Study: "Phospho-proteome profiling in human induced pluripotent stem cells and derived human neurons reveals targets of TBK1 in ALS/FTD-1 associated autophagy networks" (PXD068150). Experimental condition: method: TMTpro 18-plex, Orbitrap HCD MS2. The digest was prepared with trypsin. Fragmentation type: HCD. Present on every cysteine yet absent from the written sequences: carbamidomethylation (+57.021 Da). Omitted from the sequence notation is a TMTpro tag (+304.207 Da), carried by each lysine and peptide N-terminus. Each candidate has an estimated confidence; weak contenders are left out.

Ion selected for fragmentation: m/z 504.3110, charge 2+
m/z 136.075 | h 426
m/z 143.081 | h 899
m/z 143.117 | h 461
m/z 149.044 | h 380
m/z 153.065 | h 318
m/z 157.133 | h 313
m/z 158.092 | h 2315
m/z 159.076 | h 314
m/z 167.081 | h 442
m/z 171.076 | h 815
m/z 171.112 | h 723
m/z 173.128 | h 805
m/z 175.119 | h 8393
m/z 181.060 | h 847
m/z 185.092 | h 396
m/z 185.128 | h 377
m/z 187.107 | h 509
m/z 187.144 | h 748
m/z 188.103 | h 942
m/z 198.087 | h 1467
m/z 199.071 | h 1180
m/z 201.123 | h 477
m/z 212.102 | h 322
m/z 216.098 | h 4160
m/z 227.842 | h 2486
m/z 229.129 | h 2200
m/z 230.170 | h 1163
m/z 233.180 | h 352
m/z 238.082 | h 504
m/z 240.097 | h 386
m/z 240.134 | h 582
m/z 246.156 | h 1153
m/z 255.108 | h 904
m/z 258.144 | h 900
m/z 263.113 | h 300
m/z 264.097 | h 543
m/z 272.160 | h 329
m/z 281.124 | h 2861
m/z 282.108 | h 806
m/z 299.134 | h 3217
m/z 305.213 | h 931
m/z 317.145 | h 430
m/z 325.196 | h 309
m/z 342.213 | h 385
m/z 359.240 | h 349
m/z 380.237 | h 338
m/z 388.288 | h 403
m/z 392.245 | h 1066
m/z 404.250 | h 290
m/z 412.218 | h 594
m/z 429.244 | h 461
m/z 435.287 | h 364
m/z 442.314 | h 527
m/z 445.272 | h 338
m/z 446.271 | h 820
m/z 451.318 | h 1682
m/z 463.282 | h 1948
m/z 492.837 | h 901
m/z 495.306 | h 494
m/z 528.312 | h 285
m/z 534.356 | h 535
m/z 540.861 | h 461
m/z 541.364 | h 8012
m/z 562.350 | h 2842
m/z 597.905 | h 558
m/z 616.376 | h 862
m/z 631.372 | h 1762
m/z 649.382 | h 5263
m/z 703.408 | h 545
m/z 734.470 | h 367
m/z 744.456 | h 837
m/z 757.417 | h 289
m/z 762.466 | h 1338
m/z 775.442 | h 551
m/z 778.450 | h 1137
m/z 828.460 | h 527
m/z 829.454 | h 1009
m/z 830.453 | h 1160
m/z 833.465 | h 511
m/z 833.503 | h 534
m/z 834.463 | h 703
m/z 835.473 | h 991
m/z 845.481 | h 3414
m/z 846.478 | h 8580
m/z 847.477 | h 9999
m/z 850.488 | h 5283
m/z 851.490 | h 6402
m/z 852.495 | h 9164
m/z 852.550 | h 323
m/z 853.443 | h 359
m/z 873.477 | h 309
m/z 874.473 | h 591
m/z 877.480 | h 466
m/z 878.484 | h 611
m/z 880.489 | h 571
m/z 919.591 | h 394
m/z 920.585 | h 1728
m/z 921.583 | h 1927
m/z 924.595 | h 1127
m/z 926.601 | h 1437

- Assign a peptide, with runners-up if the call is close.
  SAVSIAR
Conf.: 99%

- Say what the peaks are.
  y1 175.12, y2 246.16, y3 359.24, y4 446.27, y6 616.38, b1 392.25, b2 463.28, b3 562.35, b4 649.38, b5 762.47, b6 833.50, y1-NH3 158.09, y2-NH3 229.13, y3-NH3 342.21, y4-NH3 429.24, y5-NH3 528.31, b2-H2O 445.27, b4-H2O 631.37, b5-H2O 744.46, a2 435.29, a3 534.36, a5 734.47, prec-H2O 2+ 495.31, int. AVS-H2O 240.13, int. AVS 258.14, int. SIA 272.16, cleaved tag 305.21

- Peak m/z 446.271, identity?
  The annotation at m/z 446.271 is y4, which stands for the last 4 residues (SIAR), charge 1+.

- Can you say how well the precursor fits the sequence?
  A theoretical m/z of 504.3121 puts the error at -2.1 ppm.

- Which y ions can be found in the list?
  y1, y2, y3, y4 and y6.

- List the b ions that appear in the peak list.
  b1, b2, b3, b4, b5 and b6.